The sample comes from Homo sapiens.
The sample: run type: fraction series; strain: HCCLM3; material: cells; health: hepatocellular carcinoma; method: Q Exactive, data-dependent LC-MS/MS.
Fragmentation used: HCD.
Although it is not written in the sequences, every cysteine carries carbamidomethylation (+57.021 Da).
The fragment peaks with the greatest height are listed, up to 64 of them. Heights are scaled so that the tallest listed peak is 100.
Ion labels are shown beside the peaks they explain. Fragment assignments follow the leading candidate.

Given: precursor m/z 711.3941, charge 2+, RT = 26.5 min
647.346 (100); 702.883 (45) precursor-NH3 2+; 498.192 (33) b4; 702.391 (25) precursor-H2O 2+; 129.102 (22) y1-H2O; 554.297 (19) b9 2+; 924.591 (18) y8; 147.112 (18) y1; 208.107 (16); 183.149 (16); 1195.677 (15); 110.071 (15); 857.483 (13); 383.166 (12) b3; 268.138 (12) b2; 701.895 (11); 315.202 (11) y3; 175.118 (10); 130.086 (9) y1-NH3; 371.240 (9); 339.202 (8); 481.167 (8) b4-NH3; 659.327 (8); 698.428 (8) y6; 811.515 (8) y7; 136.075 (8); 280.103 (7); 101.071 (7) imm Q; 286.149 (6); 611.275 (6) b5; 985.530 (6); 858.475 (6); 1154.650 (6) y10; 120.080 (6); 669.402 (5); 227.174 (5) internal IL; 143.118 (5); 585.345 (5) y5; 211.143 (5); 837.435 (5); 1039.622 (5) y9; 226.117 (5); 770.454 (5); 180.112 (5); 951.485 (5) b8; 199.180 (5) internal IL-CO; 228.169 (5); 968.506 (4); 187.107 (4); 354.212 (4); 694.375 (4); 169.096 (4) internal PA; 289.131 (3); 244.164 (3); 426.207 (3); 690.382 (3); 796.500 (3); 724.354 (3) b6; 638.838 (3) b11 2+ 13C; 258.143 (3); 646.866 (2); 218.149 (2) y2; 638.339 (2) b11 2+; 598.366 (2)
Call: [-17.0265]-QRDDILINRPAK
How sure: very high
Modifications: cyclisation to pyroglutamate on the N-terminus; Calculated monoisotopic mass: 1420.7787 Da; Precursor mass error: -3.5 ppm; Matched intensity: 47%; Bond coverage: 10 of 11; Source protein: U3 small nucleolar RNA-associated protein 15 homolog (UTP15, Q8TED0); Protein positions: 347-358; Stretches of unproven order: Q1-R2